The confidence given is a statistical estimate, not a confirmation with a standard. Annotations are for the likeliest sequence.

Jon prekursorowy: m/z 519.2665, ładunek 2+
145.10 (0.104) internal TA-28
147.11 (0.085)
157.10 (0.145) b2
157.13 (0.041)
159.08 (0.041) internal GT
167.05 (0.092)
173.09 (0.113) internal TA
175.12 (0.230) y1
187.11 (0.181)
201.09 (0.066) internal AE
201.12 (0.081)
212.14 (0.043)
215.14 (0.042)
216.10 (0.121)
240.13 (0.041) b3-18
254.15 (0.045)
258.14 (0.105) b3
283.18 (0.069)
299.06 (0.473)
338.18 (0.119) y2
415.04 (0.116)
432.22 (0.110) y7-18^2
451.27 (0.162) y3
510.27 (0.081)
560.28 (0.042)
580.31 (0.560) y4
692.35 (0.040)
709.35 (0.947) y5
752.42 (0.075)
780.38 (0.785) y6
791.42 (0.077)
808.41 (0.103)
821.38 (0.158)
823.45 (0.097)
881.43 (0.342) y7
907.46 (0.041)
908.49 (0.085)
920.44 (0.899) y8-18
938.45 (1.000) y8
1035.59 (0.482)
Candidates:
#1 VGTAEELYR (almost certain)
Mass error: -0.5 ppm | Backbone bonds with an ion: 8 of 8 | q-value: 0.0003 | Protein match: Coronin-1B (CORO1B, Q9BR76) | Location: 162-170 | Species: Homo sapiens | Measured neutral mass: 1036.518 Da

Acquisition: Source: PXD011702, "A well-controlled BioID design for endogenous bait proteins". This sample is of Homo sapiens origin. Conditions of this sample: strain: HCT116; material: cells; treatment: doxorubicin and biotin; dose: doxorubicin 1 µM; biotin 50 µM; time: 24 h; medium: McCoy's 5A with dialyzed FBS; extract: streptavidin enrichment of biotinylated proteins. Cleaved with trypsin. Acquisition was done on Q Exactive. The software merged each recognised isotope cluster into one peak at charge 1.